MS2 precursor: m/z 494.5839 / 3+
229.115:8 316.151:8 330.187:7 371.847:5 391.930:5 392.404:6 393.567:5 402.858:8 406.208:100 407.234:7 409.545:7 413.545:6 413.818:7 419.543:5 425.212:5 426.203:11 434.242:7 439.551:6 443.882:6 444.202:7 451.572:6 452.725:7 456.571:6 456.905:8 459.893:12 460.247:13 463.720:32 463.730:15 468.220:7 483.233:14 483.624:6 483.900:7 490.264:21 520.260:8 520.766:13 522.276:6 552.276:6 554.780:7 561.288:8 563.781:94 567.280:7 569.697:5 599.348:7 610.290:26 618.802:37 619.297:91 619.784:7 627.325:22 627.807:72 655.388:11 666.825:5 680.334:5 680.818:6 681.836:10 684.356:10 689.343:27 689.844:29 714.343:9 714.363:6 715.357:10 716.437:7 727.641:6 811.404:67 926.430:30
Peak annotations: 490.264 = y4; 627.325 = y5 +H; 714.363 = y6 +S; 811.404 = y7 +P; 406.208 = y7++; 926.430 = y8 +D; 463.720 = y8++; 520.260 = y9++ +L; 563.781 = y10++ +S; 627.807 = y11++ +Q; 684.356 = y12++ +L; 456.571 = y12+++; 316.151 = y3-H2O; 610.290 = y5-NH3; 554.780 = y10-H2O++; 618.802 = y11-H2O++; 619.297 = y11-NH3++; 425.212 = b4-H2O; 426.203 = b4-NH3; 456.905 = y12+++ 13C
Proposed peptide: NLQSLDPSHRISD (99%)
Modified residues: none
Theoretical neutral mass: 1480.7270 Da
Error: +1.9 ppm
Share of listed intensity explained: 64%
Bond coverage: 9 of 12
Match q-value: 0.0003
Protein: Cholecystokinin (Cck, P09240)
Organism: Mus musculus
Precursor neutral mass: 1480.730 Da

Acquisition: Sample organism: Mus musculus. Experimental condition: material: hippocampus; extract: endogenous peptide extract. Protease treatment was omitted before the peptides were measured. Acquired on timsTOF HT.